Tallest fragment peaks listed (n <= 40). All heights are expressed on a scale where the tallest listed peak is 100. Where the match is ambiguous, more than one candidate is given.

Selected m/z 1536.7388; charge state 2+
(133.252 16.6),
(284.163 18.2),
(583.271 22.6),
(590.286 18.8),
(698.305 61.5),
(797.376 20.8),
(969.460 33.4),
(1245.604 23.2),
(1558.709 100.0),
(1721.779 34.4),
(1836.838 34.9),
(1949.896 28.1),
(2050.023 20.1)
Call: STLLGFEEFVLDYPSEYITAVDGTYDK
Confidence: very likely, 90%
Other contenders: none close
Monoisotopic mass: 3071.4539 Da; Precursor mass error: +3.0 ppm; Bonds covered: 9 of 26; Precursor neutral mass: 3071.463 Da; Order not shown by the fragments: S1-V10, P14-E16, Y17-I18, T19-A20, G23-K27
Assigned peaks:
* 583.271 = y5
* 698.305 = y6
* 797.376 = y7
* 969.460 = y9
* 1245.604 = y11
* 1558.709 = y14
* 1721.779 = y15
* 1836.838 = y16
* 1949.896 = y17
* 284.163 = b3-H2O
* 590.286 = int PSEYI

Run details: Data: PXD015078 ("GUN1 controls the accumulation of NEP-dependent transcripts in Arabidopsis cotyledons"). The sample material stems from Arabidopsis thaliana. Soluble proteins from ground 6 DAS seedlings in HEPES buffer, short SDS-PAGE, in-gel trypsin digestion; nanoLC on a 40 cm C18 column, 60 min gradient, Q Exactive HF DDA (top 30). The digest was prepared with trypsin.